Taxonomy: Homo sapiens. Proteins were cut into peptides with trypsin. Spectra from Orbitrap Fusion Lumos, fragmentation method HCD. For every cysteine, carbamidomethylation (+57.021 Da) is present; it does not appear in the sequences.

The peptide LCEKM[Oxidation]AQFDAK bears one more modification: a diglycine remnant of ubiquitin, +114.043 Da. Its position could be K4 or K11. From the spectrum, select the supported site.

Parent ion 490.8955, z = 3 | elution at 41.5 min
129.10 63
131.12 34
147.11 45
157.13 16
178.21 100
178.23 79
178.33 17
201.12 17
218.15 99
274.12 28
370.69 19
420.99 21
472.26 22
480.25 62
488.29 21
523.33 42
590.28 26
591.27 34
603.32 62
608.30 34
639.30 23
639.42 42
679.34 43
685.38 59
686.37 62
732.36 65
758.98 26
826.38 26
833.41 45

Assigned site K4: LCEK[GG]M[Oxidation]AQFDAK. The signal assigned to y1 at 147.11, y2 at 218.15 and y4 at 480.25 is compatible with K4 and not with K11.

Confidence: firm, 99%
Peak labels: 218.15: y2; 129.10: y1-H2O; 480.25: y4; 147.11: y1; 679.34: y6; 608.30: y5; 591.27: y5-NH3; 274.12: b2; 826.38: y7; 590.28: y9-H2O++; 201.12: y2-NH3